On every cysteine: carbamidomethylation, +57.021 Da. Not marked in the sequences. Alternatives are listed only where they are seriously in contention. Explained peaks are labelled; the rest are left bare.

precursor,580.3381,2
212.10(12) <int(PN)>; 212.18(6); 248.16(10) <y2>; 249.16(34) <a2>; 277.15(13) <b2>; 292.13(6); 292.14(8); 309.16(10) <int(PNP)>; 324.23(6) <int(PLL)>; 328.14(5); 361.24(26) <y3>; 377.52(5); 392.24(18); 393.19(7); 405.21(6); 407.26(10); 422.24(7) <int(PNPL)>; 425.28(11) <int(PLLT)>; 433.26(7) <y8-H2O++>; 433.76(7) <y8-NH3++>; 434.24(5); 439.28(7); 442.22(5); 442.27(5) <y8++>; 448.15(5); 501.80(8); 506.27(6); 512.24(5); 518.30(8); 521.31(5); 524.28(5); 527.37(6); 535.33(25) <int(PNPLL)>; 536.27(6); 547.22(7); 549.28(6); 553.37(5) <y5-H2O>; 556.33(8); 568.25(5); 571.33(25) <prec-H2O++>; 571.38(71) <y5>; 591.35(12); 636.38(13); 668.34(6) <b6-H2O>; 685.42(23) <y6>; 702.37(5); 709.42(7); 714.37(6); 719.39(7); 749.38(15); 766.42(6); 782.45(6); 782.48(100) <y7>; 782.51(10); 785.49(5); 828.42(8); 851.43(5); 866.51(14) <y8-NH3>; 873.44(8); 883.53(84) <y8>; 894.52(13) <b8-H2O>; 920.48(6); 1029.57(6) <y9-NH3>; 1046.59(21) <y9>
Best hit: LYTPNPLLTK
Match probability: 99%
Other candidates: none close
Matched intensity: 65% | Bonds covered: 7 of 9 | Source protein: Uncharacterized protein PB2B4.07 (SPAPB2B4.07, Q9HDW4) | Organism: Schizosaccharomyces pombe | Residues whose order the peaks leave open: P6-L7, T9-K10

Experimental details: Source species: Schizosaccharomyces pombe 927. Recorded for this sample: material: mitochondria; extract: anti-cMyc immunoprecipitate. The proteins had been digested by trypsin. Measured on timsTOF Pro.